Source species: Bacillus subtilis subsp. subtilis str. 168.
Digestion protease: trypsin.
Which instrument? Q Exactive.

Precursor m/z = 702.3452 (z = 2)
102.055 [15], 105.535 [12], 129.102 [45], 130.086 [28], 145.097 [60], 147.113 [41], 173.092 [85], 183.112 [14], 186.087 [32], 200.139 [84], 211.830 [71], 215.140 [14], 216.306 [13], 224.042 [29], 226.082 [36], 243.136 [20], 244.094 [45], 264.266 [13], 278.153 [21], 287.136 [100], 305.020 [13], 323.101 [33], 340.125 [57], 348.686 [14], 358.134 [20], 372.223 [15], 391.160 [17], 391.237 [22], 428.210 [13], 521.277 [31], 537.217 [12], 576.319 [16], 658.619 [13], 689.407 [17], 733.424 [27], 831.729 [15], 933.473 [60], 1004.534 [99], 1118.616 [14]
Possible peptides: {"ENNIDEIGQLMK": "99%"}
Mods: none; Chemical formula: C58H98N16O22S; Calculated monoisotopic mass: 1402.6762 Da; Error: -0.3 ppm; Protein: Galactokinase (galK, P39574); Taxon: Bacillus subtilis; Measured neutral mass: 1402.676 Da
Fragment ions:
102.055 a1
129.102 y1-H2O
130.086 y1-NH3
147.113 y1
226.082 b2-H2O
244.094 b2
278.153 y2
340.125 b3-H2O
358.134 b3
391.237 y3
576.319 y5
689.407 y6
933.473 y8